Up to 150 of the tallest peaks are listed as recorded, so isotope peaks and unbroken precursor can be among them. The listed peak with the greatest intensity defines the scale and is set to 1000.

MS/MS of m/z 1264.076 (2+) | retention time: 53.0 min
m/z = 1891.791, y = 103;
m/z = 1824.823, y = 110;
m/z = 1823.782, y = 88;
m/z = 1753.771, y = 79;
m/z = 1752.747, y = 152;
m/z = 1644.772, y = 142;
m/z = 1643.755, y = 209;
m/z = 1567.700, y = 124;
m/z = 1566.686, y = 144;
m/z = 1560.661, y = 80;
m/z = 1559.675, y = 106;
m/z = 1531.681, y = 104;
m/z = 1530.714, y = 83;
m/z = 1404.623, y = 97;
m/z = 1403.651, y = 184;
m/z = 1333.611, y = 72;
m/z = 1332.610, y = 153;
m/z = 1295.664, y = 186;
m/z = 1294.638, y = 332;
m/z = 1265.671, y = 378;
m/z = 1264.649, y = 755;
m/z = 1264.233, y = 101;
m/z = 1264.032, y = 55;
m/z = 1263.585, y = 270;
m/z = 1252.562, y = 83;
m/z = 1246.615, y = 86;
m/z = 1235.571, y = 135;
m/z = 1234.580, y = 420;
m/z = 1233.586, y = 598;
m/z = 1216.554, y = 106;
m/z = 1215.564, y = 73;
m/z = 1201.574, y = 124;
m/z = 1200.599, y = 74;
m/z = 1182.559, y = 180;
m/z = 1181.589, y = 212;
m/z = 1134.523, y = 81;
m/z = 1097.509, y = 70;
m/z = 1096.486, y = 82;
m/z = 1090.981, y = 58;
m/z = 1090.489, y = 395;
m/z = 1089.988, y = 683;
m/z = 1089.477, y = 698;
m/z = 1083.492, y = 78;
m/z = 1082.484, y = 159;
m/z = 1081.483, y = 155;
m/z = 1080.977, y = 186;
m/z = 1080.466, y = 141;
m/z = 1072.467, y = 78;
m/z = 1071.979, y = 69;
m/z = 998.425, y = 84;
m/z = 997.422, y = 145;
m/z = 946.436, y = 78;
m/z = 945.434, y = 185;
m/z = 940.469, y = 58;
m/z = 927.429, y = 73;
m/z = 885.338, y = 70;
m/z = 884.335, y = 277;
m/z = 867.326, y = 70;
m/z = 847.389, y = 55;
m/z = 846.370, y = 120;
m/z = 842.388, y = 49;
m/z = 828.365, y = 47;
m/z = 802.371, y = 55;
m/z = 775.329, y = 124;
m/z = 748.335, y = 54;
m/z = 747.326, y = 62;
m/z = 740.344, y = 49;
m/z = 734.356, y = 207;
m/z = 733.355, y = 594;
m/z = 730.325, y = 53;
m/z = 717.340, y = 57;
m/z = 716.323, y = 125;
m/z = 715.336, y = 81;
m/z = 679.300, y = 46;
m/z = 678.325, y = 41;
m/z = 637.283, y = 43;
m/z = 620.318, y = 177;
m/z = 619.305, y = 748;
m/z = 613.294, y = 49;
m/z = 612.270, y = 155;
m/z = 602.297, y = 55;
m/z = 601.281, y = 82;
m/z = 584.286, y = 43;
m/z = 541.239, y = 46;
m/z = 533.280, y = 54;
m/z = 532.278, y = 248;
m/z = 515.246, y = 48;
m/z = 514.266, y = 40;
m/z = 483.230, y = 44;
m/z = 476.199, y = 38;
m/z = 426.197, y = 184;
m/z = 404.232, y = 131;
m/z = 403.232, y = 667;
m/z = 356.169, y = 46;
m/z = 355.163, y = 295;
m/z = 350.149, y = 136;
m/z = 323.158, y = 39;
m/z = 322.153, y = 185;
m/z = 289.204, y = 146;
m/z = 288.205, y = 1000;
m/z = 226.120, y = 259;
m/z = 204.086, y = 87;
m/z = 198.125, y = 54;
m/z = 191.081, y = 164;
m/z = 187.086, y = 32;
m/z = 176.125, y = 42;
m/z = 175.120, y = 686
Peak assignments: y1 = 175.120, y1 M+1 = 176.125, PQ-CO internal = 198.125, PQ internal = 226.120, y2 = 288.205, a2 = 322.153, a2 M+1 = 323.158, b2 = 350.149, PQE internal = 355.163, PQE internal M+1 = 356.169, y3 = 403.232, y3 M+1 = 404.232, PQEA internal = 426.197, y4-H2O = 514.266, y4-NH3 = 515.246, y4 = 532.278, y4 M+1 = 533.280, WPQE internal = 541.239, y5 = 619.305, y6-H2O = 715.336, b12 2+ = 716.323, y6 = 733.355, y6 M+1 = 734.356, b6 = 775.329, y7-NH3 = 867.326, y7 = 884.335, y7 M+1 = 885.338, y8 = 997.422, y8 M+1 = 998.425, y19-H2O 2+ = 1080.466, y19-H2O 2+ M+1 = 1080.977, y19-H2O 2+ M+2 = 1081.483, y19 2+ = 1089.477, y19 2+ M+1 = 1089.988, y19 2+ M+2 = 1090.489, y19 2+ M+3 = 1090.981, y9 = 1096.486, y10-H2O = 1215.564, y11 = 1332.610, y11 M+1 = 1333.611, y12 = 1403.651, b13 = 1530.714, b14 = 1643.755, b14 M+1 = 1644.772, b16-NH3 = 1891.791
Best match: YWPQEAGEYAVHVLC(+47.98)NSEDIR (prob. 0.90)
Modified residues: trioxidation on C15
Elemental formula: C110H159N29O38S
Calculated monoisotopic mass: 2526.1122 Da
Bond coverage: 13 of 20
From protein: Filamin-A (FLNA, P21333)
Species: Homo sapiens
Observed mass: 2526.137 Da

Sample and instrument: Sample source (organism): Homo sapiens. Conditions of this sample: material: kidney biopsy, formalin-fixed paraffin-embedded; clinical group: focal segmental glomerulosclerosis (children). The protease here was trypsin. Fragmentation: HCD; instrument: Q Exactive HF.